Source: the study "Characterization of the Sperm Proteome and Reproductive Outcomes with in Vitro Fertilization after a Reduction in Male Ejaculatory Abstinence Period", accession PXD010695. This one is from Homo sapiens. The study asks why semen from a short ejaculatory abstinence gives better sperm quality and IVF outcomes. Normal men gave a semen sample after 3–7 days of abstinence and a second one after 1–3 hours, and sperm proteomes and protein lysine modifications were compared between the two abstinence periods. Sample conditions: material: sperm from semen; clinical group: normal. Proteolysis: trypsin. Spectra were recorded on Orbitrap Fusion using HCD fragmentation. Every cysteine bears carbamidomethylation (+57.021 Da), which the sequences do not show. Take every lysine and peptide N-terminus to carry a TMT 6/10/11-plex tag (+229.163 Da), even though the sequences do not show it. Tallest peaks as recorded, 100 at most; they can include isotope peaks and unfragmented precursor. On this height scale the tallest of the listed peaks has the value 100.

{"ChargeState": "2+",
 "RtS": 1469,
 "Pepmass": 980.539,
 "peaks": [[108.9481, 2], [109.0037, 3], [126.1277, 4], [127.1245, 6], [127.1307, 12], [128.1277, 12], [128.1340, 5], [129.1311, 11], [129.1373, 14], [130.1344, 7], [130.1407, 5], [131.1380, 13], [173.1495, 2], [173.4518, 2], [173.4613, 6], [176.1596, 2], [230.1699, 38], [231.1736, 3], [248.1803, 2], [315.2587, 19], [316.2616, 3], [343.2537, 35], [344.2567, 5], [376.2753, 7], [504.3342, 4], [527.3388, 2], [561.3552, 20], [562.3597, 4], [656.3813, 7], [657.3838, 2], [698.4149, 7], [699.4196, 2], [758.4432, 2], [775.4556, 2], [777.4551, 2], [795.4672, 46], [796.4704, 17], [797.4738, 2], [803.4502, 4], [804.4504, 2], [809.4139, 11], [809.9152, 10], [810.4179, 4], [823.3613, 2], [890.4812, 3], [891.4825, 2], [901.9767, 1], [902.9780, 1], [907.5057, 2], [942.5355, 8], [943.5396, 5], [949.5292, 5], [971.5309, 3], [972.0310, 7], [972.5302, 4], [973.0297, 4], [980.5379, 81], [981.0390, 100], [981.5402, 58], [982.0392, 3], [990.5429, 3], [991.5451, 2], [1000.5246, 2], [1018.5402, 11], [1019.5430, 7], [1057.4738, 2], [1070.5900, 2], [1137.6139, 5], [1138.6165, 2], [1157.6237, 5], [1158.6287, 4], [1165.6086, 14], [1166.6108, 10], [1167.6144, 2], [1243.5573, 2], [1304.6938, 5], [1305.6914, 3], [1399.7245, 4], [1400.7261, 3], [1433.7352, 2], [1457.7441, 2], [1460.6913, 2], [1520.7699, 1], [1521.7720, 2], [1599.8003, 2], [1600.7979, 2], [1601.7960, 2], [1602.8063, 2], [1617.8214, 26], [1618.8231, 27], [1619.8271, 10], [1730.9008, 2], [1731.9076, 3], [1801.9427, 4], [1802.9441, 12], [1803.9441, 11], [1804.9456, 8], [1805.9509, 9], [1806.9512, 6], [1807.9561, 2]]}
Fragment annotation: parent 2+ M+1 (981.0390), parent 2+ (980.5379), parent 2+ M+2 (981.5402), y_5 (795.4672), whole tag (230.1699), b_1 (343.2537), y_12 M+1 (1618.8231), y_12 (1617.8214), y_3 (561.3552), a_1 (315.2587), y_5 M+1 (796.4704), b_8 (1165.6086), reporter (129.1373), reporter (131.1380), reporter (128.1277), reporter (127.1307), b_7 (1018.5402), reporter (129.1311), y_12 2+ (809.4139), y_12 M+2 (1619.8271), y_12 2+ M+1 (809.9152), b_8 M+1 (1166.6108), y_6 (942.5355), y_4 (698.4149), parent-NH3 2+ (972.0310), b_7 M+1 (1019.5430), b_4 (656.3813), reporter (130.1344), y_1 (376.2753), reporter (127.1245), b_1 M+1 (344.2567), y_9 (1304.6938), y_8 (1157.6237), y_6 M+1 (943.5396), a_8 (1137.6139), reporter (128.1340), reporter (130.1407), parent-NH3 2+ M+1 (972.5302), b_5 (803.4502), y_2 (504.3342), y_8 M+1 (1158.6287), y_3 M+1 (562.3597), reporter (126.1277), b_10 (1399.7245), y_12 2+ M+2 (810.4179), parent-NH3 2+ M+2 (973.0297), y_9 M+1 (1305.6914), b_10 M+1 (1400.7261), a_7 (990.5429), a_1 M+1 (316.2616), parent 2+ M+3 (982.0392), b_6 (890.4812), whole tag M+1 (231.1736), parent-H2O 2+ (971.5309), b_8 M+2 (1167.6144), a_8 M+1 (1138.6165), y_4 M+1 (699.4196), y_12-NH3 (1600.7979), y_7 (1070.5900), y_5 M+2 (797.4738), b_7-H2O (1000.5246), y_12-H2O (1599.8003), b_6 M+1 (891.4825), b_5 M+1 (804.4504), a_5 (775.4556), b_4 M+1 (657.3838), b_3 (527.3388), y_12-NH3 M+1 (1601.7960), a_7 M+1 (991.5451), y_11 M+1 (1521.7720), y_10 (1433.7352), y_12-NH3 M+2 (1602.8063), y_11 (1520.7699)
Ranked matches:
* LPSEFSQFPHGQK [99%]
Mods: only the fixed ones
Calculated monoisotopic mass: 1959.0620 Da
Backbone bonds with an ion: 12 of 12
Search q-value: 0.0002
Organism: Homo sapiens
Precursor neutral mass: 1959.063 Da